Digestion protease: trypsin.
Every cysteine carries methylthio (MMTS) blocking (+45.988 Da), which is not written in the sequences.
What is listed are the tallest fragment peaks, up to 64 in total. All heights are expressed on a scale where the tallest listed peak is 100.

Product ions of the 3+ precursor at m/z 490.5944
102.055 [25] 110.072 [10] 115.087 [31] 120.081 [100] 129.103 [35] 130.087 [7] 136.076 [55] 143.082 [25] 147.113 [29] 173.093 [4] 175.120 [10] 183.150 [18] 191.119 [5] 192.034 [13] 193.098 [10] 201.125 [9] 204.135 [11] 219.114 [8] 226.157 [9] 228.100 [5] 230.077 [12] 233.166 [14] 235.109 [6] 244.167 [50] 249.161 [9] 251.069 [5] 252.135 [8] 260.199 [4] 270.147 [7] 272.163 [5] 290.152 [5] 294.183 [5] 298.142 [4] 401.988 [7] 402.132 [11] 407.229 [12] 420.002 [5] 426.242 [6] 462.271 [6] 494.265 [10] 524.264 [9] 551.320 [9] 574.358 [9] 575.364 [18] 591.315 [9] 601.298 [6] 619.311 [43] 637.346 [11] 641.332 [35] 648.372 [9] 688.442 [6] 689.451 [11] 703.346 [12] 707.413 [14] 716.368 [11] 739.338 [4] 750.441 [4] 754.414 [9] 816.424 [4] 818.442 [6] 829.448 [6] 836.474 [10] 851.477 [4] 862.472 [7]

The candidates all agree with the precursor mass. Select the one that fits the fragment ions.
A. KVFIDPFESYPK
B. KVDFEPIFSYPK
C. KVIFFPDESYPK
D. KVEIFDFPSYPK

Option B. Totals of matched b and y ions: 4 for A, 11 for B, 4 for C and 5 for D.

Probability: 99%
Fragment ions: 147.113 (y1); 244.167 (y2); 407.229 (y3); 494.265 (y4); 641.332 (y5); 754.414 (y6); 851.477 (y7); 426.242 (y7^2); 619.311 (b5); 716.368 (b6); 829.448 (b7); 129.103 (y1-18); 130.087 (y1-17); 226.157 (y2-18); 601.298 (b5-18); 591.315 (a5); 235.109 (FS internal); 102.055 (imm. E); 120.081 (imm. F); 136.076 (imm. Y)